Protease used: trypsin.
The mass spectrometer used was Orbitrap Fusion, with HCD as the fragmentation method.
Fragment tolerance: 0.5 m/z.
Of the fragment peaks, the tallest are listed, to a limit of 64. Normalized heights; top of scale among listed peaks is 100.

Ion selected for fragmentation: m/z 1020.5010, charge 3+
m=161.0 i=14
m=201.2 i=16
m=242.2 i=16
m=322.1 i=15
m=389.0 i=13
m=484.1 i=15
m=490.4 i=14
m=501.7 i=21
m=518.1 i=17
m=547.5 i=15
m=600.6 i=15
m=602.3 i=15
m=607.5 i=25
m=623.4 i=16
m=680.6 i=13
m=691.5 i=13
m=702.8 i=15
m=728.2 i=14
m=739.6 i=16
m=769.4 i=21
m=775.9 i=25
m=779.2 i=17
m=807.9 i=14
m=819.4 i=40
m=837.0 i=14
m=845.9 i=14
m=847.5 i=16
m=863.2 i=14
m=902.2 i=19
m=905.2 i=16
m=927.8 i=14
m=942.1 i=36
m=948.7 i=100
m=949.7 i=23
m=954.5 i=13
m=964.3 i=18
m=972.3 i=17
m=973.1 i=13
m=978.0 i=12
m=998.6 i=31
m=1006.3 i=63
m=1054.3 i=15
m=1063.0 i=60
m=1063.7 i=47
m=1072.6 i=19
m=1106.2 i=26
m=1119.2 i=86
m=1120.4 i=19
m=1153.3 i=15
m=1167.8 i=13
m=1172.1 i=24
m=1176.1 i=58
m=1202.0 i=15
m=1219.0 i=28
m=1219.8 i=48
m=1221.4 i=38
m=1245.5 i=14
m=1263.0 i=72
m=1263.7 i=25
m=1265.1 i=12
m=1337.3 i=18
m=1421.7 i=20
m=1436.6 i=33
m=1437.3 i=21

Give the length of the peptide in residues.
Peptide length = 29 residues.

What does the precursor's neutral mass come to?
Result 3058.481 Da; calc: (m/z − 1.00728) × 3.

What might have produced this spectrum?
1. TSAEFSSLLLDSGDVGNYNSGAVETTLRR | 0.99

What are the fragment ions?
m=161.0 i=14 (a2)
m=201.2 i=16 (none)
m=242.2 i=16 (none)
m=322.1 i=15 (none)
m=389.0 i=13 (none)
m=484.1 i=15 (none)
m=490.4 i=14 (none)
m=501.7 i=21 (none)
m=518.1 i=17 (b5-H2O)
m=547.5 i=15 (none)
m=600.6 i=15 (none)
m=602.3 i=15 (y11^2)
m=607.5 i=25 (none)
m=623.4 i=16 (b6)
m=680.6 i=13 (none)
m=691.5 i=13 (none)
m=702.8 i=15 (none)
m=728.2 i=14 (none)
m=739.6 i=16 (none)
m=769.4 i=21 (y14^2)
m=775.9 i=25 (none)
m=779.2 i=17 (none)
m=807.9 i=14 (none)
m=819.4 i=40 (none)
m=837.0 i=14 (none)
m=845.9 i=14 (none)
m=847.5 i=16 (b17^2)
m=863.2 i=14 (none)
m=902.2 i=19 (none)
m=905.2 i=16 (y17^2)
m=927.8 i=14 (none)
m=942.1 i=36 (none)
m=948.7 i=100 (y18^2)
m=949.7 i=23 (none)
m=954.5 i=13 (none)
m=964.3 i=18 (none)
m=972.3 i=17 (none)
m=973.1 i=13 (none)
m=978.0 i=12 (none)
m=998.6 i=31 (none)
m=1006.3 i=63 (y19^2)
m=1054.3 i=15 (none)
m=1063.0 i=60 (y20^2)
m=1063.7 i=47 (none)
m=1072.6 i=19 (y10-NH3)
m=1106.2 i=26 (none)
m=1119.2 i=86 (y21^2)
m=1120.4 i=19 (none)
m=1153.3 i=15 (none)
m=1167.8 i=13 (none)
m=1172.1 i=24 (none)
m=1176.1 i=58 (y22^2)
m=1202.0 i=15 (none)
m=1219.0 i=28 (y23^2)
m=1219.8 i=48 (none)
m=1221.4 i=38 (none)
m=1245.5 i=14 (none)
m=1263.0 i=72 (y24^2)
m=1263.7 i=25 (none)
m=1265.1 i=12 (none)
m=1337.3 i=18 (none)
m=1421.7 i=20 (none)
m=1436.6 i=33 (y27^2)
m=1437.3 i=21 (none)

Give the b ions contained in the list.
b6 and b17.

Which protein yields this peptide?
Flagellar hook protein FlgE (BK022_25045, A0A1S1P043), residues 39 to 67; the same sequence is also encoded elsewhere (other genes: 1).

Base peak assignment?
At m/z 948.7: y18^2, corresponding to the last 18 residues (SGDVGNYNSGAVETTLRR), charge 2+.